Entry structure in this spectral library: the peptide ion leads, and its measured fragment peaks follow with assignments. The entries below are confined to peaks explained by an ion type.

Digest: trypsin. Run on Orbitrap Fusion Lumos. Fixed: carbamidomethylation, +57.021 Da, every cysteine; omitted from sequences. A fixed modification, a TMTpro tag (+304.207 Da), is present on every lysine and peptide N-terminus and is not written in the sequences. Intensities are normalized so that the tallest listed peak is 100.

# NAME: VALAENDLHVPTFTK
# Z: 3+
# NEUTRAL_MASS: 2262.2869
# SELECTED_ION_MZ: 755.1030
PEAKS
[110.071,60.6] [immonium H]
[201.087,1.8] [internal AE]
[209.139,6.2] [internal HV-CO]
[223.155,2.2] [internal LH-CO]
[230.077,3.1] [internal ND]
[237.135,5.2] [internal HV]
[251.150,5.7] [internal LH]
[305.214,5.2] [intact tag]
[341.108,1.9] [internal END-H2O]
[350.219,3.7] [y3^2+]
[359.120,3.9] [internal END]
[376.289,3.2] [a1]
[404.283,13.6] [b1]
[430.155,5.2] [internal AEND]
[449.272,5.3] [y5^2+]
[451.320,25.5] [y1]
[475.320,11.9] [b2]
[552.367,18.7] [y2]
[588.404,28.0] [b3]
[634.351,38.0] [b9^2+]
[659.441,24.8] [b4]
[683.885,4.8] [b10^2+]
[684.388,6.5] [b10^2+ iso1]
[699.437,12.5] [y3]
[738.407,3.6] [y10^2+]
[788.485,15.2] [b5]
[800.480,8.8] [y4]
[879.525,6.9] [y5-H2O]
[897.535,100.0] [y5]
[902.524,2.7] [b6]
[903.529,2.8] [b6 iso1]
[996.603,13.2] [y6]
[1000.534,1.8] [b7-NH3]
[1017.552,58.3] [b7]
[1102.641,5.6] [a8]
[1113.605,1.9] [b8-NH3]
[1130.636,66.1] [b8]
[1239.694,1.8] [a9]
[1267.699,2.8] [b9]
Assignment confidence: 99%

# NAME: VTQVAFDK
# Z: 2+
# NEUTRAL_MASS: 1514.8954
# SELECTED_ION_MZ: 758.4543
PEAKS
[230.113,5.5] [internal TQ]
[305.214,35.3] [intact tag]
[329.182,6.4] [internal TQV]
[376.287,36.3] [a1]
[400.217,3.3] [internal TQVA]
[404.283,100.0] [b1]
[451.320,91.9] [y1]
[505.330,35.4] [b2]
[566.346,33.9] [y2]
[605.392,9.4] [a3]
[615.380,7.8] [b3-H2O]
[633.388,57.5] [b3]
[704.462,14.5] [a4]
[713.415,48.9] [y3]
[732.456,68.8] [b4]
[749.447,6.7] [p-H2O^2+]
[749.942,7.9] [p-NH3^2+]
[784.451,68.1] [y4]
[803.493,51.5] [b5]
[883.520,29.4] [y5]
[922.568,3.6] [a6]
[950.561,23.7] [b6]
[994.555,7.1] [y6-NH3]
[1011.576,13.6] [y6]
[1065.587,45.7] [b7]
[1112.625,55.0] [y7]
Assignment confidence: 99%

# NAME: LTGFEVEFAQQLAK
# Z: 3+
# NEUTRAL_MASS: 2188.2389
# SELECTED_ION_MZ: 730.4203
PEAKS
[120.080,28.1] [immonium F]
[200.102,6.8] [internal AQ]
[219.112,4.1] [internal FA]
[229.118,9.5] [internal EV]
[257.124,6.8] [internal QQ]
[277.118,6.2] [internal FE]
[305.214,6.5] [intact tag]
[328.161,3.7] [internal AQQ]
[347.170,5.6] [internal FAQ]
[418.298,13.0] [b1]
[451.319,65.1] [y1]
[519.346,8.2] [b2]
[522.356,100.0] [y2]
[576.367,18.4] [b3]
[635.440,44.5] [y3]
[695.442,3.2] [a4]
[723.436,24.2] [b4]
[745.489,2.4] [y4-H2O]
[746.472,9.9] [y4-NH3]
[763.497,15.5] [y4]
[824.482,3.2] [a5]
[852.477,91.7] [b5]
[874.533,6.3] [y5-NH3]
[891.555,5.5] [y5]
[923.553,3.4] [a6]
[951.545,29.9] [b6]
[962.588,3.9] [y6]
[1052.590,3.4] [a7]
[1080.587,54.0] [b7]
[1199.665,1.7] [a8]
[1227.656,12.4] [b8]
[1298.692,9.2] [b9]
[1426.753,2.0] [b10]
Assignment confidence: 99%